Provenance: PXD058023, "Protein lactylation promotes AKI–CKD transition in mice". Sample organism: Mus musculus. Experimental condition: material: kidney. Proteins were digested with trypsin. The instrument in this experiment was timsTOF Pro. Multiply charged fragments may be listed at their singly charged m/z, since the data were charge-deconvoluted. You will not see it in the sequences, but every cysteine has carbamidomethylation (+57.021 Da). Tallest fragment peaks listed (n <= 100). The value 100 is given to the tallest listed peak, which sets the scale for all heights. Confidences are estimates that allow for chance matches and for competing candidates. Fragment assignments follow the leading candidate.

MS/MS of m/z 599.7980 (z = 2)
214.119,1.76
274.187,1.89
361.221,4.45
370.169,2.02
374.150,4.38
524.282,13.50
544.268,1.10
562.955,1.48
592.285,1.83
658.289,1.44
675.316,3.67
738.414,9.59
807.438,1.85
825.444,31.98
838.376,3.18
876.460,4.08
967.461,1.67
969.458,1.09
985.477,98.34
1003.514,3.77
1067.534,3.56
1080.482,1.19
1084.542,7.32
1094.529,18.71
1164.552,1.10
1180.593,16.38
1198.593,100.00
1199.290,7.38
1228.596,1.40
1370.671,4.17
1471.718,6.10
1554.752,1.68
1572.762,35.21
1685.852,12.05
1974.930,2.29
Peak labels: 214.12: b2+ | 274.19: y2+ | 361.22: y3+ | 374.15: b3+ | 524.28: y4+ | 658.29: b5-NH3+ | 675.32: b5+ | 738.41: y5+ | 807.44: y6-H2O+ | 825.44: y6+ | 838.38: b6+ | 967.46: y7-H2O+ | 985.48: y7+ | 1084.54: y8+ | 1198.59: prec+
Candidate: NVCSK[hydroxyisobutyryl]YSVR
Assignment confidence: good
Cleavages seen: 7 of 8
Species: Mus musculus
Observed mass: 1197.581 Da
Order not fixed by the main ion series: V8-R9